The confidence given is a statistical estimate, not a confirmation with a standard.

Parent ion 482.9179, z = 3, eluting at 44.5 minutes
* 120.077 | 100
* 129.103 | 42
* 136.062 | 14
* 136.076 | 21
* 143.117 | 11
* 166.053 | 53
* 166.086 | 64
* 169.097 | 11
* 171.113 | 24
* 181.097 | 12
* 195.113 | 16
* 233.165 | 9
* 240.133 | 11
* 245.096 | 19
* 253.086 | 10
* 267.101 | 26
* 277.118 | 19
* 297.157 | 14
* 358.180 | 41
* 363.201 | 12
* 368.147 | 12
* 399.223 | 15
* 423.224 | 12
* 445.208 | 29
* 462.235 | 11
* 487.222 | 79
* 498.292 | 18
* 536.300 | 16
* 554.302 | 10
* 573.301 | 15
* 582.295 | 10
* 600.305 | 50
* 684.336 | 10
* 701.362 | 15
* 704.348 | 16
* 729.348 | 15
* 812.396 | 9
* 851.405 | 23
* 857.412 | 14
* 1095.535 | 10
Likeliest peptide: M(ox)PIEIEQKPAQF [very high]
Chemical formula: C65H103N15O20S
Calculated monoisotopic mass: 1445.7225 Da
Mass error: +6.5 ppm
Cleavages seen: 8 of 11
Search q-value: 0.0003
From protein: RNA polymerase II-associated protein 3 (RPAP3, Q9H6T3)
Residues: 526-537
Labelled peaks: 166.086 = y1+; 462.235 = y4+; 245.096 = b2+; 358.180 = b3+; 487.222 = b4+; 600.305 = b5+; 729.348 = b6+; 857.412 = b7+; 277.118 = y2-NH3+; 445.208 = y4-NH3+; 573.301 = y5-NH3+; 701.362 = y6-NH3+; 181.097 = b2-CH4SO+; 423.224 = b4-CH4SO+; 582.295 = b5-H2O+; 169.097 = PA internal; 297.157 = PAQ internal

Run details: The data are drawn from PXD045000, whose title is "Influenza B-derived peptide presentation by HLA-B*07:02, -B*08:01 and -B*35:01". Taxonomy: Homo sapiens. The spectra come from peptides that were not subjected to protease digestion. MS/MS acquired on Q Exactive.